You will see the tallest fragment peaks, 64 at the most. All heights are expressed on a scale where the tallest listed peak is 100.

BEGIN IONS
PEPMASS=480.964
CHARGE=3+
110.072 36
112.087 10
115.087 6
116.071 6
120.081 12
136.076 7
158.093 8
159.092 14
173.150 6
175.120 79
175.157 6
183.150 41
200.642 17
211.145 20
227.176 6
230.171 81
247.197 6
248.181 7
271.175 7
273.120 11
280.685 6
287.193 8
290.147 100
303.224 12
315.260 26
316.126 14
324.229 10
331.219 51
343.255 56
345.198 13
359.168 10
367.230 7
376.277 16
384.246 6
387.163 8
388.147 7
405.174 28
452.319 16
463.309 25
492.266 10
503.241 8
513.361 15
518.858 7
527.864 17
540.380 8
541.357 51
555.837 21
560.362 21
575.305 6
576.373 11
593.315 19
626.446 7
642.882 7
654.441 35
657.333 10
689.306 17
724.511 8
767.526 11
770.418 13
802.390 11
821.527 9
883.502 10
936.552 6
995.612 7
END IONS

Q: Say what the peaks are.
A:
ion	m/z
y1	175.120
y2	290.147
y3	405.174
y9²⁺	555.837
b1	331.219
b3	541.357
b4	654.441
b5	767.526
b7²⁺	518.858
b8²⁺	576.373
y1-NH3	158.093
y2-NH3	273.120
y3-H2O	387.163
y3-NH3	388.147
y5-NH3	657.333
y6-NH3	770.418
y7-NH3	883.502
a1	303.224
a3	513.361
a4	626.446
internal PI-CO	183.150
internal PI	211.145
internal IL	227.176
internal PIL	324.229
immonium R-NH3	112.087
whole tag	230.171

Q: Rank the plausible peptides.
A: [TMT6plex]-TPILLLRDN[Deamidated]R, 99%

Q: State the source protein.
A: Protein-lysine 6-oxidase (Lox, P28301), residues 83 to 92.

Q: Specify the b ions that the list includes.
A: b1, b3, b4, b5, b7 and b8.

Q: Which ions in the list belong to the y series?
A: y1, y2, y3 and y9.

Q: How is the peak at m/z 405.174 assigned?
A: m/z 405.174 is identified as y3, representing the last 3 residues (DNR), charge 1+.